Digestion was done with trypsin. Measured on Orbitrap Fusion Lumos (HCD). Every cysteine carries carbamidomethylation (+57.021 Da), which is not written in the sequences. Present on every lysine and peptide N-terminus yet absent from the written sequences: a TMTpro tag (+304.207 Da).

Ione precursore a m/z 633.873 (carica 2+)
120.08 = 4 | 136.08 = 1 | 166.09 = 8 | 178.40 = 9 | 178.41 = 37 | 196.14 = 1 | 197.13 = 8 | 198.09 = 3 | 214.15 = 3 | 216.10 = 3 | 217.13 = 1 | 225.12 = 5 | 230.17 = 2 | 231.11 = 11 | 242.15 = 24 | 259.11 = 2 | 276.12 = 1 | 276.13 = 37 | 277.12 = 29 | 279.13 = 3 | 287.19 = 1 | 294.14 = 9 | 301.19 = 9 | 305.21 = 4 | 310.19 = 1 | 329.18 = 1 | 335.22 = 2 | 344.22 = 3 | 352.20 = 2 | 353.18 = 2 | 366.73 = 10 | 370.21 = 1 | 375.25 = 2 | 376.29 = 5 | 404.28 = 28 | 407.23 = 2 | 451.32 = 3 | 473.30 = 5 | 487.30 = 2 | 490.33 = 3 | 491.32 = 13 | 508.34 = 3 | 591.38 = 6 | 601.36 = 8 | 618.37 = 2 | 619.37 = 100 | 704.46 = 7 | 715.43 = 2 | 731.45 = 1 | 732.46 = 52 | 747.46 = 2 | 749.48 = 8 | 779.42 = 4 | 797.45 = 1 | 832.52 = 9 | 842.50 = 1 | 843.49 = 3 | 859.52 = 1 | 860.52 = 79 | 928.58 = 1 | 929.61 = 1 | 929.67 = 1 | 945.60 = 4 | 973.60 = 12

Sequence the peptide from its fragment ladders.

Precursor m/z 633.873, charge 2+, neutral mass 1265.731 Da.

Beginning at water plus a proton (19.018), read the y ions from the C-terminus:
y1 166.09: +147.07 = F
y2 294.14: +128.05 = Q
y3 407.23: +113.09 = L/I
Interval from the last y ion to the full peptide (MH+): 859.51 = an unread stretch

b-ion ladder, read starting at the N-terminus, from a single proton (1.007):
b1 404.28: +403.27 = V with the terminal +304.21
b2 491.32: +87.04 = S
b3 619.37: +128.05 = Q
b4 732.46: +113.09 = L/I
b5 860.52: +128.06 = Q
b6 973.60: +113.08 = L/I
From the last b ion up to MH+ less water: 275.13 = tentatively F + Q, order unknown

The spectrum matches VSQLQIQF, whose calculated mass is 1265.730 Da. Caveat: nothing in these steps tells L from I.

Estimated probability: 99%
Fragment assignments: 166.09 [y1]; 294.14 [y2]; 407.23 [y3]; 404.28 [b1]; 491.32 [b2]; 619.37 [b3]; 732.46 [b4]; 860.52 [b5]; 973.60 [b6]; 276.13 [y2-H2O]; 277.12 [y2-NH3]; 473.30 [b2-H2O]; 601.36 [b3-H2O]; 715.43 [b4-NH3]; 842.50 [b5-H2O]; 843.49 [b5-NH3]; 376.29 [a1]; 591.38 [a3]; 704.46 [a4]; 832.52 [a5]; 945.60 [a6]; 198.09 [internal-SQ-H2O]; 214.15 [internal-QL-CO]; 216.10 [internal-SQ]; 242.15 [internal-QL]; 329.18 [internal-SQL]; 370.21 [internal-QLQ]; 120.08 [imm F]; 305.21 [tag ion]